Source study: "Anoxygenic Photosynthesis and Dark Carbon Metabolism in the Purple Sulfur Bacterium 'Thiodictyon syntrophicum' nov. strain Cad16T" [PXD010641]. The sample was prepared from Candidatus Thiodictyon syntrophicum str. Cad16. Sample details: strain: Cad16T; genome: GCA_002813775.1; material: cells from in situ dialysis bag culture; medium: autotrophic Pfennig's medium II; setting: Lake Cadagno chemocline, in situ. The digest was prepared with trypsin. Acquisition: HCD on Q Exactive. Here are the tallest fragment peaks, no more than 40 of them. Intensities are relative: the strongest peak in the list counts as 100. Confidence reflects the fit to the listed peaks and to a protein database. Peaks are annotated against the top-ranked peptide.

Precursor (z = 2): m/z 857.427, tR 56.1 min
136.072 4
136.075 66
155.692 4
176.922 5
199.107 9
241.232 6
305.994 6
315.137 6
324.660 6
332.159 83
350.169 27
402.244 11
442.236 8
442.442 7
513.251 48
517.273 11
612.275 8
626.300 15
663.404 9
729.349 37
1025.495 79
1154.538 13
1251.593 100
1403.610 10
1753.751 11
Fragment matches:
- 402.244: y3
- 517.273: y4
- 729.349: y6
- 1025.495: y10
- 513.251: y10++
- 1154.538: y11
- 1251.593: y12
- 626.300: y12++
- 350.169: b3
- 332.159: b3-H2O
- 136.075: imm. Y
Candidate: VSYLPEPAGAPDDQVR [0.90]
Elemental formula: C75H116N20O26
Bonds covered: 7 of 15
Protein: Lon protease (lon, A0A2K8U2A6)
Protein positions: 138-153
Species: Candidatus Thiodictyon
Precursor neutral mass: 1712.839 Da